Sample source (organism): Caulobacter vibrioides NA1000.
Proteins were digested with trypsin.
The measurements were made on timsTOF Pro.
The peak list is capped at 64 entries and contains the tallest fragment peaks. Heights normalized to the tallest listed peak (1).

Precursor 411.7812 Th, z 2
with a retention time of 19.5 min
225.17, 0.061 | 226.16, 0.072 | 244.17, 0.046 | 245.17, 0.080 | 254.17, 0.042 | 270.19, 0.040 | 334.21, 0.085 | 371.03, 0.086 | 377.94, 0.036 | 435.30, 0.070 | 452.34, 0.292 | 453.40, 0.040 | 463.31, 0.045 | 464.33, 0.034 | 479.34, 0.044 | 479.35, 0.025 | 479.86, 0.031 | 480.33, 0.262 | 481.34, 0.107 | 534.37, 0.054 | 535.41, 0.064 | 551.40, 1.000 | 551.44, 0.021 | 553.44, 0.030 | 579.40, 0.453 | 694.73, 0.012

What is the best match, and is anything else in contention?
{"RLPIVPK": 0.85}

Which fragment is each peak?
a5 = 551.40, b5 = 579.40, a4 = 452.34, b4 = 480.33, y2-H2O = 226.16, y2 = 244.17, b2 = 270.19

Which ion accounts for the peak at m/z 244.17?
m/z 244.17 is due to y2, that is, the last 2 residues (PK), charge 1+.

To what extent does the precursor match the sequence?
Calculated m/z 411.7816 implies an error of -1.0 ppm.

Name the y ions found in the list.
y2.